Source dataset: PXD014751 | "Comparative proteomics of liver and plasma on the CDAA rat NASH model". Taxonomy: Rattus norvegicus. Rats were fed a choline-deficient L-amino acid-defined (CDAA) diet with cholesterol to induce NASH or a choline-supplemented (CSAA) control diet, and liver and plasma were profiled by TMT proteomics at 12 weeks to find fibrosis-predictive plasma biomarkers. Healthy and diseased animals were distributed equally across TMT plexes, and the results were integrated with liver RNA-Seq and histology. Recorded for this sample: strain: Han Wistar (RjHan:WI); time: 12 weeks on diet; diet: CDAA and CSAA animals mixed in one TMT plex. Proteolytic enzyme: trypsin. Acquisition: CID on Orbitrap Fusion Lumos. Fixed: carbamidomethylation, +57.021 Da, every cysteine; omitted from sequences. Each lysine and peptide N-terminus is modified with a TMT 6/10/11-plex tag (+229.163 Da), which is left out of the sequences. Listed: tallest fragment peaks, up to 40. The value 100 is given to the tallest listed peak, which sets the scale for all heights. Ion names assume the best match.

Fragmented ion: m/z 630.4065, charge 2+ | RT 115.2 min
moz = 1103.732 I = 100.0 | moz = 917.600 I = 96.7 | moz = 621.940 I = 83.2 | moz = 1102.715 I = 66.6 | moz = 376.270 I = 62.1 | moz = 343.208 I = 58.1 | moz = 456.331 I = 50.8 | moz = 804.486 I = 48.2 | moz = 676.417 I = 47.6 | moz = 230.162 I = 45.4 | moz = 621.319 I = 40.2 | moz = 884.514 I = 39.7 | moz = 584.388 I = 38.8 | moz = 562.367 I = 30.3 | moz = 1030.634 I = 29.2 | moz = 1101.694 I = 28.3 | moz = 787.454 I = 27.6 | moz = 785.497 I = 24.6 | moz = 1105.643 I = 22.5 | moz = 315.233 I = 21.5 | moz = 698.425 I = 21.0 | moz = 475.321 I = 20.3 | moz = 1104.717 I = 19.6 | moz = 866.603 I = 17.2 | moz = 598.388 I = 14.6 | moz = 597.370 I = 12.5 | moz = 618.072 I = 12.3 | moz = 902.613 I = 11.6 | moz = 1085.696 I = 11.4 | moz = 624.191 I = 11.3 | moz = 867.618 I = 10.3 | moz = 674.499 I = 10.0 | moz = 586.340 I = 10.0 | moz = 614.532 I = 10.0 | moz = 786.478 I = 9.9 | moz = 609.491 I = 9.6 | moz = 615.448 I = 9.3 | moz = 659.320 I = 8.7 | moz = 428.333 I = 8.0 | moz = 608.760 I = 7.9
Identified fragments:
y1 +K: 376.270
y2 +V: 475.321
y3 +S: 562.367
y4 +N: 676.417
y5 +Q: 804.486
b2 +LL: 456.331
b3 +Q: 584.388
b4 +N: 698.425
b6 +SV: 884.514
y5-H2O: 786.478
y5-NH3: 787.454
a2: 428.333
intact tag: 230.162
Candidate: LLQNSVK 99%
Modifications: only the fixed ones
Molecular formula: C51[13C]8H104N12[15N]2O15
Error: -2.4 ppm
Matched intensity: 37%
Bonds covered: 5 of 6
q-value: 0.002